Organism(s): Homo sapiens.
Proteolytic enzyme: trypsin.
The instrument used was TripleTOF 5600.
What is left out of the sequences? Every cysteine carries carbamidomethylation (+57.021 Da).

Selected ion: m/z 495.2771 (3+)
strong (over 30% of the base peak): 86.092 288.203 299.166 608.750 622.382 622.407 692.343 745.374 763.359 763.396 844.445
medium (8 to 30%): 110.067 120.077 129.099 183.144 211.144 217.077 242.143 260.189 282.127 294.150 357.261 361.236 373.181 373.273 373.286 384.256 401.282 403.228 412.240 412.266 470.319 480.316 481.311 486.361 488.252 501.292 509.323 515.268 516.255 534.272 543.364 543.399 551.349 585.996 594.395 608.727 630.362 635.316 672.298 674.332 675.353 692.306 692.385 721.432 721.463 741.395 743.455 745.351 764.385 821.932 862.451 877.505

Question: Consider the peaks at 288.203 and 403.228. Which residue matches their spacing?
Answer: That is a gap of 115.025, so it matches aspartate (D) (residue mass 115.027).

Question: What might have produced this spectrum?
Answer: LQGLPIVAGTMDIR
Chance of being right: 0.99

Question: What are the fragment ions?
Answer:
- 288.20: y2+
- 299.17: b3+
- 373.18: y7-H2O++
- 403.23: y3+
- 516.26: y4-H2O+
- 534.27: y4+
- 594.40: a6+
- 622.38: b6+
- 635.32: y5+
- 674.33: y6-H2O+
- 692.34: y6+
- 721.46: b7+
- 745.37: y7-H2O+
- 844.45: y8-H2O+
- 862.45: y8+

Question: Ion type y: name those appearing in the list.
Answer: y2, y3, y4, y5, y6 and y8.

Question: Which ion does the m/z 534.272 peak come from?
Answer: What appears at m/z 534.272 is y4+, namely the last 4 residues (MDIR), charge 1+.

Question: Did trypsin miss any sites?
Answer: Missed cleavages: none.

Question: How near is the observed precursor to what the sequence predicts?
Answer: Referenced to the computed m/z of 495.2816, the error is -9.0 ppm.